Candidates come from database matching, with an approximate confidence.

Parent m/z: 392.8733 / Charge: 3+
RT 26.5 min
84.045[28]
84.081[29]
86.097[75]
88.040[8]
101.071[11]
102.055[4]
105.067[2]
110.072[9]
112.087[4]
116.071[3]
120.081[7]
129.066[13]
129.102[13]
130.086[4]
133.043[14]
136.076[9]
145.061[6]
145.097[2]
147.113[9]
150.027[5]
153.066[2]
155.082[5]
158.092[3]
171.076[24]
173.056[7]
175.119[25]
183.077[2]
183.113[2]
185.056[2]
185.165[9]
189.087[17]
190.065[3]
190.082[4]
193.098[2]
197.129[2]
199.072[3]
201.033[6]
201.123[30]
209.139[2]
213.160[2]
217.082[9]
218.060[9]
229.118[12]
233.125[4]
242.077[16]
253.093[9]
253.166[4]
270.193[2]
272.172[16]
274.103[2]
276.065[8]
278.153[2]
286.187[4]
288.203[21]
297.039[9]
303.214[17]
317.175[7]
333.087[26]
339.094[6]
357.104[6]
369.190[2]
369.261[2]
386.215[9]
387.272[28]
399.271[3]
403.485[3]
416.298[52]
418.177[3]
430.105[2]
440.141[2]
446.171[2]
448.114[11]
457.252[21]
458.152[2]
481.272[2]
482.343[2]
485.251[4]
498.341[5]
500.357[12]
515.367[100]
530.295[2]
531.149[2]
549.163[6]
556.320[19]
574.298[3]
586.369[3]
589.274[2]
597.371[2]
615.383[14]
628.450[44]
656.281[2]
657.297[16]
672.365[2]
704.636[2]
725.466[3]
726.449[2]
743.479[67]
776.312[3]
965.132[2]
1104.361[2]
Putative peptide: TDGC(cam)DIVIRK (confidence 99%)
Modifications: carbamidomethylation on C4 | Formula: C48H85N15O17S | Bond coverage: 8 of 9 | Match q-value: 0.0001 | Protein: Complement component 1 Q subcomponent-binding protein, mitochondrial (A0A5K4FBN8) | Organism: Schistosoma mansoni | Measured neutral mass: 1175.598 Da
Peak labels: 84.081 Imm-K-NH3; 86.097 Imm-L/I; 88.040 Imm-D; 112.087 Imm-R-NH3; 129.102 y1-H2O; 130.086 y1-NH3; 133.043 Imm-C(cam); 147.113 y1; 189.087 a2; 199.072 b2-H2O; 217.082 b2; 274.103 b3; 286.187 y2-NH3; 303.214 y2; 333.087 int DGC(cam); 369.261 int VIR; 399.271 y3-NH3; 416.298 y3; 446.171 int GC(cam)DI; 448.114 int DGC(cam)D; 482.343 int IVIR; 498.341 y4-NH3; 515.367 y4; 531.149 b5-H2O; 549.163 b5; 628.450 y5; 725.466 y6-H2O; 726.449 y6-NH3; 743.479 y6

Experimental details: The sample analysed here came from Schistosoma mansoni. Proteolysis: trypsin.